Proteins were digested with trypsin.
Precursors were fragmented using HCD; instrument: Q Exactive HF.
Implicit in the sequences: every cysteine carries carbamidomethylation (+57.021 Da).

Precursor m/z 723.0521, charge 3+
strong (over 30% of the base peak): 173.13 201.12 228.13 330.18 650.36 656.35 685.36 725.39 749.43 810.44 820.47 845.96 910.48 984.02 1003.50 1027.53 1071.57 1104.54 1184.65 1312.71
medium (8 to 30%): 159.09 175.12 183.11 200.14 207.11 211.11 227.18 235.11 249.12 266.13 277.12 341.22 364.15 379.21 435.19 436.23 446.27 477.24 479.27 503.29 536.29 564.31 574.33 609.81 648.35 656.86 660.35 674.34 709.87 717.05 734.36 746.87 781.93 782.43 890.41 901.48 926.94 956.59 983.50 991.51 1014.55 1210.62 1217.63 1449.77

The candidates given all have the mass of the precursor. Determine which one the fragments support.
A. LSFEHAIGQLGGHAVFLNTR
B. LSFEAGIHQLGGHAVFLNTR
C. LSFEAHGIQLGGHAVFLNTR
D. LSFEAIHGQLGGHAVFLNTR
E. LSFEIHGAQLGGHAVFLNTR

B, which is LSFEAGIHQLGGHAVFLNTR.

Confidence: 0.99
Fragment annotation:
* 173.13 = a2
* 175.12 = y1
* 183.11 = b2-H2O
* 201.12 = b2
* 207.11 = internal SF-CO
* 235.11 = internal SF
* 249.12 = internal FE-CO
* 266.13 = internal HQ
* 277.12 = internal FE
* 330.18 = b3-H2O
* 364.15 = internal SFE
* 379.21 = internal IHQ
* 435.19 = internal SFEA
* 436.23 = internal GIHQ
* 477.24 = b4
* 479.27 = y8 2+
* 503.29 = y4
* 536.29 = y10 2+
* 648.35 = y12-NH3 2+
* 650.36 = y5
* 656.35 = y18 3+
* 656.86 = y12 2+
* 674.34 = b13 2+
* 685.36 = y19 3+
* 709.87 = b14 2+
* 717.05 = prec-H2O 3+
* 725.39 = y13 2+
* 749.43 = y6
* 781.93 = y14 2+
* 782.43 = y14 2+ isotope
* 810.44 = y15 2+
* 820.47 = y7
* 845.96 = y16 2+
* 901.48 = y17-H2O 2+
* 910.48 = y17 2+
* 983.50 = b9
* 984.02 = y18 2+
* 1014.55 = y9
* 1027.53 = y19 2+
* 1071.57 = y10
* 1184.65 = y11
* 1210.62 = b12
* 1312.71 = y12
* 1449.77 = y13
Probably co-isolated: INITLNELEEEK/2 at m/z 722.88, with b2 228.13, b3 341.22, y7 890.41, y8 1003.50, y9 1104.54, y10 1217.63